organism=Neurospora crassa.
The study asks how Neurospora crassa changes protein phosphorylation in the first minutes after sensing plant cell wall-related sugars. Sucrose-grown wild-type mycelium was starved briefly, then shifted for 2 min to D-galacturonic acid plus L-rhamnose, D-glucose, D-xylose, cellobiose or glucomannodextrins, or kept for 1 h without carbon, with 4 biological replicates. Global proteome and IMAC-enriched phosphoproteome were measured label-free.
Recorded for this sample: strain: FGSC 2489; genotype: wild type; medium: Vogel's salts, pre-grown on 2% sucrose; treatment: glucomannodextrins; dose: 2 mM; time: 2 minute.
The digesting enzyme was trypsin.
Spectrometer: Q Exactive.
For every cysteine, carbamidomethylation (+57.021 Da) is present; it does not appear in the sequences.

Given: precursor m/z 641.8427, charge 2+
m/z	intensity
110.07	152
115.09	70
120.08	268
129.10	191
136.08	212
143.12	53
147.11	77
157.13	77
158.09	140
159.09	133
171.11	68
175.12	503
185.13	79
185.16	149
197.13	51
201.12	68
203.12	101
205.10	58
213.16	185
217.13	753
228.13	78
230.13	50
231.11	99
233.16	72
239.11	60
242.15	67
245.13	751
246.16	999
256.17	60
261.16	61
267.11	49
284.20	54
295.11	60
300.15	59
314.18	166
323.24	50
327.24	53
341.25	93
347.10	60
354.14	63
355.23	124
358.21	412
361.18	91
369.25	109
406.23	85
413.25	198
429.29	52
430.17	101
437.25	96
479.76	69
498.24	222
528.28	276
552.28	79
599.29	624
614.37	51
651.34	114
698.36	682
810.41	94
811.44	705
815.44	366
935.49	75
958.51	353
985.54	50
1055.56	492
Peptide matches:
- GGIPFLVTHDAR (0.90)
Matched intensity: 71%; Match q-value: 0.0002; Source protein: 40S ribosomal protein S4 (NCU02181, Q7SE03); Position in protein: 134-145; Species: Neurospora crassa; Neutral mass: 1281.671 Da; Order taken from the database: G1-I3
Fragment assignments: y(1) = 175.12, y(2) = 246.16, y(3) = 361.18, y(4) = 498.24, y(5) = 599.29, y(6) = 698.36, y(7) = 811.44, y(7)(2+) = 406.23, y(8) = 958.51, y(8)(2+) = 479.76, y(9) = 1055.56, y(9)(2+) = 528.28, b(3) = 228.13, y(1)-NH3 = 158.09, int. GI-CO = 143.12, int. GI = 171.11, int. LV-CO = 185.16, int. VT = 201.12, int. LV = 213.16, int. PF-CO = 217.13, int. FL-CO = 233.16, int. TH = 239.11, int. PF = 245.13, int. FL = 261.16, int. THD = 354.14, int. IPF = 358.21, imm H = 110.07, imm F = 120.08